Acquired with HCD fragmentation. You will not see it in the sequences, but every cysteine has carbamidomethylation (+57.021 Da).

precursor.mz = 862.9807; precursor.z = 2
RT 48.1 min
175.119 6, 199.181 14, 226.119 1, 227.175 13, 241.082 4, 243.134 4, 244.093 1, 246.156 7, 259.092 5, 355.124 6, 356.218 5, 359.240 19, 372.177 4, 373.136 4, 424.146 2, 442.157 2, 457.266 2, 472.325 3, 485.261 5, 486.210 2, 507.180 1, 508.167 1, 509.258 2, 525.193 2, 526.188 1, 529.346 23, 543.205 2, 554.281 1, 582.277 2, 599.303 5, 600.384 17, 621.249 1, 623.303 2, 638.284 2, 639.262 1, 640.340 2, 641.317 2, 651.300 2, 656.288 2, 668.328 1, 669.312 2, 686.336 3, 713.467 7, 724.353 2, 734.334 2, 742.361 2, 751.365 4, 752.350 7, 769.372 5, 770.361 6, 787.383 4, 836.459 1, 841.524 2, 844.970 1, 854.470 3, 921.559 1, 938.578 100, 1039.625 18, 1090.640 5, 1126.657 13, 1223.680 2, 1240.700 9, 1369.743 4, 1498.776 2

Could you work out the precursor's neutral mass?
1723.947 Da, which is the difference m/z − 1.00728 multiplied by 2.

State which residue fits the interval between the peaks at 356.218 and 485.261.
The gap equals 129.043 and corresponds to glutamate (E), which has a residue mass of 129.043.

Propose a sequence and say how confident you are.
LLEENSTPQLAGILAR
Assignment confidence: firm, 99%

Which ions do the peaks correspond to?
y1 (175.119), a2 (199.181), internal PQ (226.119), b2 (227.175), internal EE-H2O (241.082), internal LE (243.134), internal EN (244.093), y2 (246.156), internal EE (259.092), internal EEN-H2O (355.124), b3 (356.218), y3 (359.240), internal LEE (372.177), internal EEN (373.136), a4 (457.266), y4 (472.325), b4 (485.261), y5 (529.346), b5-NH3 (582.277), b5 (599.303), y6 (600.384), b6-H2O (668.328), b6-NH3 (669.312), b6 (686.336), y7 (713.467), b7-H2O (769.372), b7-NH3 (770.361), b7 (787.383), y8 (841.524), precursor-NH3(2+) (854.470), y9-NH3 (921.559), y9 (938.578), y10 (1039.625), y11 (1126.657), y12-NH3 (1223.680), y12 (1240.700), y13 (1369.743), y14 (1498.776)

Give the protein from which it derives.
Polyamine deacetylase HDAC10 (HDAC10, Q969S8), residues 608 to 623.

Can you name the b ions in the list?
b2, b3, b4, b5, b6 and b7.

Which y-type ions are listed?
y1, y2, y3, y4, y5, y6, y7, y8, y9, y10, y11, y12, y13 and y14.

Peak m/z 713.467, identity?
The ion y7 accounts for m/z 713.467: the last 7 residues (LAGILAR), charge 1+.